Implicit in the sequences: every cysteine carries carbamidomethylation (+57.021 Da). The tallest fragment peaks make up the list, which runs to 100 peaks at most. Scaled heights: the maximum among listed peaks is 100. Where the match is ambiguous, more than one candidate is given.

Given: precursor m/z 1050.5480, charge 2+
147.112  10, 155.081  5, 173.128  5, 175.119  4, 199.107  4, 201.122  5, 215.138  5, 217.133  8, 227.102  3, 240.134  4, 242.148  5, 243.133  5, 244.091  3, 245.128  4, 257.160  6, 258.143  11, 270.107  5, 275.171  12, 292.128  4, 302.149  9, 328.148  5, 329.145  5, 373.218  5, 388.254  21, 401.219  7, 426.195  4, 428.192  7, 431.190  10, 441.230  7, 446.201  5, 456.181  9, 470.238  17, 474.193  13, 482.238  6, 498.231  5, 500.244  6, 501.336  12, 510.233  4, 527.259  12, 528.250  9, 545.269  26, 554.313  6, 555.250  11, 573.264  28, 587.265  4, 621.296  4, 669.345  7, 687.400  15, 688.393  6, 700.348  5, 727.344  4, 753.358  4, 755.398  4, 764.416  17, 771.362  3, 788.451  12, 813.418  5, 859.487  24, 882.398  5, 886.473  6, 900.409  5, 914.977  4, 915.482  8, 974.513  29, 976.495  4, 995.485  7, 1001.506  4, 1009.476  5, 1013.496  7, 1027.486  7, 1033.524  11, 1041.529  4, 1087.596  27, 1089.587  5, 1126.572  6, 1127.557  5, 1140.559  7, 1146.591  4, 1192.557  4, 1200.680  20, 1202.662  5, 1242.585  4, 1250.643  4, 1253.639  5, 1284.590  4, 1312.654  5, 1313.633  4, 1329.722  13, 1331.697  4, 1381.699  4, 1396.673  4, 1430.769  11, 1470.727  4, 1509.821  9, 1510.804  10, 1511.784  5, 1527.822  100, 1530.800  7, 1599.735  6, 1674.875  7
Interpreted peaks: 147.11 -> y1 +K, 275.17 -> y2 +Q, 388.25 -> y3 +L, 501.34 -> y4 +I, 687.40 -> y6 +GE, 788.45 -> y7 +T, 859.49 -> y8 +A, 974.51 -> y9 +D, 1087.60 -> y10 +L, 1200.68 -> y11 +L, 1329.72 -> y12 +E, 1430.77 -> y13 +T, 1527.82 -> y14 +P, 764.42 -> y14++, 1674.88 -> y15 +F, 886.47 -> y16++ +P, 914.98 -> y17++ +G, 329.15 -> b4, 426.20 -> b5 +P, 573.26 -> b6 +F, 771.36 -> b8 +PT, 900.41 -> b9 +E, 1013.50 -> b10 +L, 1126.57 -> b11 +L, 1599.74 -> b16, 257.16 -> y2-H2O, 258.14 -> y2-NH3, 1509.82 -> y14-H2O, 1510.80 -> y14-NH3, 555.25 -> b6-H2O, 753.36 -> b8-H2O, 882.40 -> b9-H2O, 995.49 -> b10-H2O, 545.27 -> a6, 1041.53 -> precursor-H2O++, 155.08 -> internal GP, 199.11 -> internal PT, 215.14 -> internal EL-CO, 217.13 -> internal PF-CO, 242.15 -> internal LQ, 243.13 -> internal EL, 245.13 -> internal PF, 270.11 -> internal DGP, 302.15 -> internal GPF, 328.15 -> internal PTE, 441.23 -> internal PTEL, 554.31 -> internal PTELL, 669.35 -> internal PTELLD, 915.48 -> y17++ isotope
Suggested sequence: VGDGPFPTELLDATGEILQK [99%]
Mods: none; Formula: C94H150N22O32; Theoretical neutral mass: 2099.0787 Da; Share of listed intensity explained: 67%; Bond coverage: 16 of 19; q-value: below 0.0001; Protein's organism: Nasonia vitripennis; Order not fixed by the main ion series: V1-D3, G15-E16

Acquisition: The sample under study is from Nasonia vitripennis. Proteolysis: trypsin. For these measurements the instrument was Q Exactive HF.